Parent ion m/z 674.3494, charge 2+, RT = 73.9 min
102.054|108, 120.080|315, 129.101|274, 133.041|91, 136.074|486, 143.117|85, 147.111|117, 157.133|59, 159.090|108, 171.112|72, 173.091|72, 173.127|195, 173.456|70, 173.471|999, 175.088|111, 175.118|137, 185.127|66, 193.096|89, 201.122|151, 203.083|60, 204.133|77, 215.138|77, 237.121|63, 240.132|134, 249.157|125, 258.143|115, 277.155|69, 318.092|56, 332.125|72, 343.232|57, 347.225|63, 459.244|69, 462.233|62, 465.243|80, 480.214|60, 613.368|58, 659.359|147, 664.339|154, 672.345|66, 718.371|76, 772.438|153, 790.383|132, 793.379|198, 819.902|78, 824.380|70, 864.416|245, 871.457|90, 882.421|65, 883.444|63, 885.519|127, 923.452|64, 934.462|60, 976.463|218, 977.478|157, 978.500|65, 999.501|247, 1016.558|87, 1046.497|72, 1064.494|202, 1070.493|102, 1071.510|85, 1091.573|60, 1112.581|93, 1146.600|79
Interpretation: AMEMLITVFHR (prob. 0.99)
Elemental formula: C60H98N16O15S2; Calculated mass: 1346.6839 Da; Mass error: +0.3 ppm; Share of listed intensity explained: 19%; Cleavages seen: 8 of 10; Neutral mass: 1346.684 Da; Order not shown by the fragments: A1-M2, F9-H10
Ion assignments: 102.054 immonium E, 120.080 immonium F, 175.088 a2, 175.118 y1, 203.083 b2, 332.125 b3, 459.244 y3, 659.359 y5, 772.438 y6, 790.383 b7, 885.519 y7, 1016.558 y8

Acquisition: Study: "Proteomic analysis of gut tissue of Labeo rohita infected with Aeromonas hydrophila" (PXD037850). The specimen is from Labeo rohita. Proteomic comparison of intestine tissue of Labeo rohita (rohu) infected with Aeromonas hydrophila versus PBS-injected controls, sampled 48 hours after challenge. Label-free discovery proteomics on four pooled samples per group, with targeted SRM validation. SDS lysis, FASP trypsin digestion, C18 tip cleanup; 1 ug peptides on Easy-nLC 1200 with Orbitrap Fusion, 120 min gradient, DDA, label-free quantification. Sample details: material: intestine tissue; treatment: vehicle (PBS injection); time: 48 hours post infection. The proteins had been digested by trypsin. Setup: Orbitrap Fusion, HCD.